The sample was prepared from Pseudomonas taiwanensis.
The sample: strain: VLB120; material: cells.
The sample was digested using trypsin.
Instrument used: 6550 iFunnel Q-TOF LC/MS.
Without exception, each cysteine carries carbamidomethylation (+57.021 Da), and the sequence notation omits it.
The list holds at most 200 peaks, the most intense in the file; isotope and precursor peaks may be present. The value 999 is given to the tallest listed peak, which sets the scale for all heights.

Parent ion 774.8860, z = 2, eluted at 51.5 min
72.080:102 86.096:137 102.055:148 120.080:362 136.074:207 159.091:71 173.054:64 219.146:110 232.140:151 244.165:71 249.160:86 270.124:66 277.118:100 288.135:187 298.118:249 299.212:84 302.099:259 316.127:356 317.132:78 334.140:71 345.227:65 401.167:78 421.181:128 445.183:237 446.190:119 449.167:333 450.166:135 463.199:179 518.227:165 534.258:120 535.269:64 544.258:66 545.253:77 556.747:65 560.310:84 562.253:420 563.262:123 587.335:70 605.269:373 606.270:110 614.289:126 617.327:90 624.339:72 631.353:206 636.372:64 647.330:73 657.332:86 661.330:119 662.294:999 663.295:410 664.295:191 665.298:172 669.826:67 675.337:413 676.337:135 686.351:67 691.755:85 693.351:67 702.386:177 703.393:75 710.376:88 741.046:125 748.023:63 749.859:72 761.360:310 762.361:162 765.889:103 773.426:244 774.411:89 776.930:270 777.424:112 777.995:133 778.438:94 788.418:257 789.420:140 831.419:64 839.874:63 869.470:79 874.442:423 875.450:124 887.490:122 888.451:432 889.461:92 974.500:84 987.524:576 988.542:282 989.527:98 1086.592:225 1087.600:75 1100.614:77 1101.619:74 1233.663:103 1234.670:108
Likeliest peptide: DGEFLILVGPSGCGK
Chance of being right: 99%
Not ruled out: none found
Mods: only the fixed ones
Elemental formula: C68H109N17O22S
Mass error: -5.1 ppm
Share of listed intensity explained: 51%
Backbone bonds with an ion: 9 of 14
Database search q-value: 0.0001
Protein match: Sn-glycerol-3-phosphate ABC transporter ATP-binding protein UgpC (ugpC, A0ABR6V4S7)
Residues: 30-44
Protein's organism: Pseudomonas taiwanensis
Precursor neutral mass: 1547.757 Da
Order taken from the database: D1-G2, P10-S11, G12-K15
Marked peaks:
72.080 imm. V
86.096 imm. L/I
102.055 imm. E
120.080 imm. F
173.054 b2
277.118 int(EF)
302.099 b3
334.140 int(GEF)
421.181 y4
449.167 b4
450.166 b4 iso1
534.258 a5
562.253 b5
605.269 y6
606.270 y6 iso1
624.339 y12^2+
657.332 b6-H2O
662.294 y7
663.295 y7 iso1
664.295 y7 iso2
675.337 b6
676.337 b6 iso1
761.360 y8
762.361 y8 iso1
765.889 p-H2O^2+
788.418 b7
789.420 b7 iso1
869.470 b8-H2O
874.442 y9
875.450 y9 iso1
887.490 b8
987.524 y10
1100.614 y11
1101.619 y11 iso1
Probably mixed in: EWFVVDAAGQTLGR (2+, m/z 774.89): y2 232.140, b2 316.127, b3 463.199, y6 631.353, b5 661.330, y7 702.386, y8 773.426, y9 888.451, y11 1086.592, y12 1233.663